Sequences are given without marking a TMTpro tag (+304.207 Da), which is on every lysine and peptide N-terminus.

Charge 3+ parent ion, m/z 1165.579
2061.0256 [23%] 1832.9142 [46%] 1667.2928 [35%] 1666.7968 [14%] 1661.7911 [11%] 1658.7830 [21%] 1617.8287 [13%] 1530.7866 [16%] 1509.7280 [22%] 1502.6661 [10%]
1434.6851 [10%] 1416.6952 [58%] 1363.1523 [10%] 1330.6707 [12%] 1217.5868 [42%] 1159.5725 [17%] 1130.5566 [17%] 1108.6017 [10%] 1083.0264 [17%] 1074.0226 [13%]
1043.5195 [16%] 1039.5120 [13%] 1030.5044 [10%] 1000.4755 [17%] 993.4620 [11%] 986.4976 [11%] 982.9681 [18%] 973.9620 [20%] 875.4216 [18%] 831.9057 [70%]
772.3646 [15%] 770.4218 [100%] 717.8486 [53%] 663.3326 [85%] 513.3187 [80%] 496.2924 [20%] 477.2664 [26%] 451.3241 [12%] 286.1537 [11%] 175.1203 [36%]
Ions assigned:
- y1, 175.1203
- y2-NH3, 286.1537
- b2, 477.2664
- y4-NH3, 496.2924
- y4, 513.3187
- b4, 663.3326
- b11(2+), 717.8486
- y6, 770.4218
- b13(2+), 831.9057
- b14(2+), 875.4216
- b16-H2O(2+), 973.9620
- b16(2+), 982.9681
- y8, 986.4976
- b17-H2O(2+), 1030.5044
- b17(2+), 1039.5120
- y9, 1043.5195
- b18-H2O(2+), 1074.0226
- b18(2+), 1083.0264
- y10, 1130.5566
- precursor-H2O(3+), 1159.5725
- y11, 1217.5868
- y12, 1330.6707
- b24(2+), 1363.1523
- y26(2+), 1416.6952
- b11, 1434.6851
- y28(2+), 1509.7280
- y14, 1530.7866
- y15, 1617.8287
- y17, 1832.9142
- y19, 2061.0256
Match: GDADTRTNSPDLDSQSLSLSSGTDQEPLQR
Certainty: high
Also possible: -
Molecular formula: C135[13C]7H233N41[15N]2O59 | Calculated monoisotopic mass: 3493.6729 Da | Intensity explained: 85% | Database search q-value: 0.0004 | From protein: Actin-binding LIM protein 2 (Ablim2, Q8BL65) | Location: 469-498 | Protein's organism: Mus musculus | Measured neutral mass: 3493.715 Da

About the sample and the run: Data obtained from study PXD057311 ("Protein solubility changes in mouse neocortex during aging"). Taxon: Mus musculus. The sample: run type: fraction series; material: neocortex; fraction: basic pH fraction 30. Enzyme: trypsin. Setup: Orbitrap Exploris 480, HCD.